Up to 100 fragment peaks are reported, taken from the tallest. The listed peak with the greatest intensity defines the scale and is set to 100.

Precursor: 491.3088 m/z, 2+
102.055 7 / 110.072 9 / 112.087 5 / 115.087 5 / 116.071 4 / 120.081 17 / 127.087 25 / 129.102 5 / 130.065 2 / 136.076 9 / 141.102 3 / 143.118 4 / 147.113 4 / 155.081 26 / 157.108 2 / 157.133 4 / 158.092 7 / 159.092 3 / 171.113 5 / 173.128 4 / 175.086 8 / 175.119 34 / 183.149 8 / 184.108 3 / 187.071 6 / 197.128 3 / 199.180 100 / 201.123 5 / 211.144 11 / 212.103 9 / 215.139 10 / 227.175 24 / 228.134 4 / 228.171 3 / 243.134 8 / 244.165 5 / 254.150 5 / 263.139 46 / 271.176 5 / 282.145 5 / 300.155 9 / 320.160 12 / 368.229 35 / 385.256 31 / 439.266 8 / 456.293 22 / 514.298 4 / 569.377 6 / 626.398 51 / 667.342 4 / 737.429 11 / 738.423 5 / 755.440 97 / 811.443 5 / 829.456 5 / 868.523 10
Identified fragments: y1 = 175.119 | y3 = 385.256 | y4 = 456.293 | y5 = 569.377 | y6 = 626.398 | y7 = 755.440 | y8 = 868.523 | b2 = 227.175 | y1-H2O = 157.108 | y1-NH3 = 158.092 | y2-NH3 = 271.176 | y3-NH3 = 368.229 | y4-NH3 = 439.266 | y7-H2O = 737.429 | a2 = 199.180 | int GI-CO = 143.118 | int GI = 171.113 | int PL-CO = 183.149 | int EG = 187.071 | int PL = 211.144 | int IE-CO = 215.139 | int IE = 243.134 | int IEG-H2O = 282.145 | int IEG = 300.155 | Imm-E = 102.055 | Imm-R-NH3 = 112.087
Assignment: IIEGIAPLR (prob. 0.99)
Formula: C45H80N12O12
Theoretical neutral mass: 980.6019 Da
Precursor error: +1.2 ppm
Matched intensity: 68%
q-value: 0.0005
Neutral mass: 980.603 Da
Residues whose order the peaks leave open: P7-L8

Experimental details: Species: Synechococcus elongatus PCC 7942 = FACHB-805. Sample conditions: strain: PCC 7942; material: isolated thylakoid membranes; genotype: wild type; medium: BG11; treatment: growth light (40 µmol photons m-2 s-1); time: 14 days. Proteolysis was carried out with trypsin. Instrument for these spectra: Q Exactive.